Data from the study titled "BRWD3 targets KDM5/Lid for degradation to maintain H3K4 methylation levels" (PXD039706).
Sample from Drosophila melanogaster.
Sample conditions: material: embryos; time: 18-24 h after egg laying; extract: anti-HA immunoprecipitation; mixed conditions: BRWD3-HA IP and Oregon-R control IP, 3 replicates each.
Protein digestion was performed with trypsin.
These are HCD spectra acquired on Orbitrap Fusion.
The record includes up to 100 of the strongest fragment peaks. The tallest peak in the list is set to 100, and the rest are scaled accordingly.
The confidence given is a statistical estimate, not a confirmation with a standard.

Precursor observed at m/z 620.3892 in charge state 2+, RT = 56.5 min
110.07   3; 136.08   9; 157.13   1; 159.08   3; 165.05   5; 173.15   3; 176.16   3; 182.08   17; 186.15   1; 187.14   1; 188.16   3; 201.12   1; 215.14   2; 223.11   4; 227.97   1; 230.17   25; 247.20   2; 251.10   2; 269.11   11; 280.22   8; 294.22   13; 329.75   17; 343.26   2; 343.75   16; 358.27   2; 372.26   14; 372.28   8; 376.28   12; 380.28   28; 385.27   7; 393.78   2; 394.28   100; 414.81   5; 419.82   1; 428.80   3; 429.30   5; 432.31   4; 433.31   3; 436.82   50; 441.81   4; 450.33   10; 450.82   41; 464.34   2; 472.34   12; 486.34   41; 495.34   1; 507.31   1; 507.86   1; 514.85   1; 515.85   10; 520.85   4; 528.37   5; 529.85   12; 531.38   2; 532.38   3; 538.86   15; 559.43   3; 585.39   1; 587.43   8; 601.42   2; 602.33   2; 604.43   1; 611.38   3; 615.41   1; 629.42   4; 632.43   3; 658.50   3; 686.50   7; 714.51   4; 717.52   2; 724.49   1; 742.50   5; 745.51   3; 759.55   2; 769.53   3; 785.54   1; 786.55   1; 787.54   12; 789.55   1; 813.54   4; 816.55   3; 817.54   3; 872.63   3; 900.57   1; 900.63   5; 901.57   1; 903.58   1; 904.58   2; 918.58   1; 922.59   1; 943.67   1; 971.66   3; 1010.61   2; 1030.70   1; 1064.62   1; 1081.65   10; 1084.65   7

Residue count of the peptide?
Residue count: 7.

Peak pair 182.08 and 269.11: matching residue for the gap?
Between the peaks lies a gap of 87.03, matching serine (S), for which the residue mass is 87.03.

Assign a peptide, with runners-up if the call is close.
[+229.1629]-K[+229.1629]VTIASY (very high)

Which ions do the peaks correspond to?
136.08 -> immonium Y, 182.08 -> y1, 230.17 -> intact tag, 251.10 -> y2-H2O, 269.11 -> y2, 441.81 -> b4-H2O++, 450.82 -> b4++, 486.34 -> b5++, 520.85 -> b6-H2O++, 529.85 -> b6++, 559.43 -> a1, 587.43 -> b1, 611.38 -> prec-H2O++, 658.50 -> a2, 686.50 -> b2, 759.55 -> a3, 769.53 -> b3-H2O, 787.54 -> b3, 872.63 -> a4, 900.63 -> b4, 943.67 -> a5, 971.66 -> b5

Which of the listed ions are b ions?
b1, b2, b3, b4, b5 and b6.